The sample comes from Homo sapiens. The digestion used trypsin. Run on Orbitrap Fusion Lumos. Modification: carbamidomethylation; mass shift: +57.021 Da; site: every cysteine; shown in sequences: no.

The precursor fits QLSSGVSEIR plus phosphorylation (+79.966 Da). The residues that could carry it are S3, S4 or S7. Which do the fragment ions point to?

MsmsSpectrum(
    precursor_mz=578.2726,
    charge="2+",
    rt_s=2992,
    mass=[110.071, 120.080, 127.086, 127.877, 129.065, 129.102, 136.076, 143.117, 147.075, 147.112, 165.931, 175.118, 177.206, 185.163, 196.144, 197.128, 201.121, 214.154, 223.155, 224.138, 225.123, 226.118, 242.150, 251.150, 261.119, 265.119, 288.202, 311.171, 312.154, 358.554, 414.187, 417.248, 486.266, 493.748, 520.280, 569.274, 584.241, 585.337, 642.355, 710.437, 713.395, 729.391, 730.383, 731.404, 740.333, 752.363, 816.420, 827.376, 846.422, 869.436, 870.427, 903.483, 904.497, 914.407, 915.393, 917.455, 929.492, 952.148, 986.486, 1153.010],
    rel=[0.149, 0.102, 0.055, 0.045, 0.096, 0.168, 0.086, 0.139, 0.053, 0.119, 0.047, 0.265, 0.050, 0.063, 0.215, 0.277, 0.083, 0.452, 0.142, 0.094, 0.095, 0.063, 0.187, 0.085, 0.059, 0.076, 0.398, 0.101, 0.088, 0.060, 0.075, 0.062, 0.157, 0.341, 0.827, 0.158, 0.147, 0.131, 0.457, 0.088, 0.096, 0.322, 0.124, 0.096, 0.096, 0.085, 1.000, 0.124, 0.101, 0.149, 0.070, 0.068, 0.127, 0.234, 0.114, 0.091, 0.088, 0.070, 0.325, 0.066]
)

It is on S7, making the peptide QLSSGVS(ph)EIR. Evidence: y4 at 584.241 and y6 at 740.333. Fits S7. Does not fit S4. The ion evidence from y4 at 584.241, y6 at 740.333 and y7 at 827.376 matches a modified S7 and not a modification on S3.

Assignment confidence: 99%
Interpreted peaks: y1 = 175.118 | y2 = 288.202 | y3 = 417.248 | y4 = 584.241 | y6 = 740.333 | y7 = 827.376 | y7^2+ = 414.187 | y8 = 914.407 | b2 = 242.150 | y4-H3PO4 = 486.266 | y5-H3PO4 = 585.337 | y6-H3PO4 = 642.355 | y7-H3PO4 = 729.391 | y8-H3PO4 = 816.420 | y9-H3PO4 = 929.492 | b2-H2O = 224.138 | b2-NH3 = 225.123 | b3-H2O = 311.171 | b3-NH3 = 312.154 | a2 = 214.154 | precursor-H2O^2+ = 569.274 | int. LS = 201.121